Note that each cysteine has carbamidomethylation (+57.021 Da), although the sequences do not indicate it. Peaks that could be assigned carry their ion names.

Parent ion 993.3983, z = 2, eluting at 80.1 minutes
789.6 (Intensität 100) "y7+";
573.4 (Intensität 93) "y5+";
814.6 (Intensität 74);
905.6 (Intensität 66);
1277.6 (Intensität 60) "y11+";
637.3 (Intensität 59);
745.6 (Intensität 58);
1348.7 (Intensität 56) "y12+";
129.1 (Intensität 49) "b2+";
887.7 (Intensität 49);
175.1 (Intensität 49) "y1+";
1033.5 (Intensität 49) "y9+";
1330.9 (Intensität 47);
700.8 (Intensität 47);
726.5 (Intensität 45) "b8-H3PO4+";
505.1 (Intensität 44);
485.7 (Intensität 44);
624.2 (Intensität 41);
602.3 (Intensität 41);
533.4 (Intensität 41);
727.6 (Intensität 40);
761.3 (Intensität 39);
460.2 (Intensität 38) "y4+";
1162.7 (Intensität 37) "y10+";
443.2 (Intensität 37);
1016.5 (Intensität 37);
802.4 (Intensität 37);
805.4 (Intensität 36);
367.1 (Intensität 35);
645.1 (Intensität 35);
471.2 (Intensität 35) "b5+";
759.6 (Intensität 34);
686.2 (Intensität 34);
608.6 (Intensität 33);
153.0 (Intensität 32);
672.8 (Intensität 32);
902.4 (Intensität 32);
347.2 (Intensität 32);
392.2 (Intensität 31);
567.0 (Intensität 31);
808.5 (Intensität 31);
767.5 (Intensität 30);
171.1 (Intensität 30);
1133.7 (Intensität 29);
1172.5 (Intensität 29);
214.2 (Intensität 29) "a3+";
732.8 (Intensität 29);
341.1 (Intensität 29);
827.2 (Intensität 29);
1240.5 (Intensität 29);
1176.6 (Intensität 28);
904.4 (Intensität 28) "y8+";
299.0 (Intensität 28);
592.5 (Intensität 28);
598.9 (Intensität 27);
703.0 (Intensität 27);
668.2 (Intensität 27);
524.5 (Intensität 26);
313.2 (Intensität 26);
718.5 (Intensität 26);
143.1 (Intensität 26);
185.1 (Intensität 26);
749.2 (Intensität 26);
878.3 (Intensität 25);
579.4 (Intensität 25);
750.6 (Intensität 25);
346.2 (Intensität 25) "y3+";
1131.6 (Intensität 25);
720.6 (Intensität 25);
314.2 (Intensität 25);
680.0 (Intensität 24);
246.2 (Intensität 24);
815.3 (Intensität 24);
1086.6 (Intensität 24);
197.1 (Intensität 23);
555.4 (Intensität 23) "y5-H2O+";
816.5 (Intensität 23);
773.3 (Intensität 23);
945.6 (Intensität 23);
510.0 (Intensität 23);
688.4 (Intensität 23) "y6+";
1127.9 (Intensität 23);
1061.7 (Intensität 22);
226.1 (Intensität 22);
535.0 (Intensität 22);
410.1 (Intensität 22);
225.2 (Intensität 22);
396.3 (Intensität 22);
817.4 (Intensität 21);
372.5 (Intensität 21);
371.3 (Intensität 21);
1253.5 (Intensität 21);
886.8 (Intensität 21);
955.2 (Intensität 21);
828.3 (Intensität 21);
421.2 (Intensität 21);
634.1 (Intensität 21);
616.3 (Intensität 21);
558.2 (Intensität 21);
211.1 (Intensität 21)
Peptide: AGLNDS(+79.97)ADEEDTDINGNR
Probability: 0.99
PTMs: phosphorylation on S6
Molecular formula: C73H117N24O39P
Calculated monoisotopic mass: 1984.7647 Da
Precursor error: +8.7 ppm

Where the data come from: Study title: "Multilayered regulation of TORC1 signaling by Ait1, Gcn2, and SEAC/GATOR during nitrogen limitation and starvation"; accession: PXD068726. The sample was taken from Saccharomyces cerevisiae. The proteins had been digested by trypsin. Source instrument: Orbitrap Fusion Lumos. Fragments were measured at unit resolution, so match them within 0.5 m/z.